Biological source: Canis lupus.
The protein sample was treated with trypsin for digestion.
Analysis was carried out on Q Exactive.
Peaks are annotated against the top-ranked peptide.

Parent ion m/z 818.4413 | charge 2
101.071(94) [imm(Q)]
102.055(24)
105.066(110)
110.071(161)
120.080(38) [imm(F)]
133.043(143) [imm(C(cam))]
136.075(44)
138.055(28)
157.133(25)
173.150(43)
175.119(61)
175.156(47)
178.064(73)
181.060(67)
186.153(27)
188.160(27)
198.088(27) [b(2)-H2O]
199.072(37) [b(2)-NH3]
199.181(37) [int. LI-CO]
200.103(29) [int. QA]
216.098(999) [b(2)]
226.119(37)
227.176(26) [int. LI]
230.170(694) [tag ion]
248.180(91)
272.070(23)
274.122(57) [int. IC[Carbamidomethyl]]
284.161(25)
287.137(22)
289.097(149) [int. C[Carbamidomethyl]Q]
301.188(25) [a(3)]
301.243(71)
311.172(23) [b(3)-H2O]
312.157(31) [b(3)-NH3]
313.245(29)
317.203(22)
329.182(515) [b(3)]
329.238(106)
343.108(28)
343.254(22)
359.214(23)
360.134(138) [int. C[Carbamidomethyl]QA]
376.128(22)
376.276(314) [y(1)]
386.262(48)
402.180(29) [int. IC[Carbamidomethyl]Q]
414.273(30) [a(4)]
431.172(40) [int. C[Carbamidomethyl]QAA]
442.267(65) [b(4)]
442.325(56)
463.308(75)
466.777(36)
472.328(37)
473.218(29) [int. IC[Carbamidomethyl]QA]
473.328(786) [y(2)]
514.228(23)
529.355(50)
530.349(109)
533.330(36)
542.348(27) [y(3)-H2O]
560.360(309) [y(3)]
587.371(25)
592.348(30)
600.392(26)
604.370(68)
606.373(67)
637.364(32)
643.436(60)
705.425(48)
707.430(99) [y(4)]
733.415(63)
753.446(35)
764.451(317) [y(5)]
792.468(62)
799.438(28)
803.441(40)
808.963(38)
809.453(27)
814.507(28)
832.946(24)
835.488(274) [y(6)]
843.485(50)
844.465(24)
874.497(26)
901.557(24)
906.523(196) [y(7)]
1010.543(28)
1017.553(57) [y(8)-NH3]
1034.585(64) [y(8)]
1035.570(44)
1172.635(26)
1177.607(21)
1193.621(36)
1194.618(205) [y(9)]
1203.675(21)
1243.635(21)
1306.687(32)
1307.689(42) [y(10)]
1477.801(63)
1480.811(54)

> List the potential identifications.
1. SQLIC[Carbamidomethyl]QAAGFSPK[TMT6plex], probability 0.99

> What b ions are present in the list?
b2, b3 and b4.

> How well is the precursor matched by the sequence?
The mass error is +1.7 ppm, as the calculated m/z is 818.4399.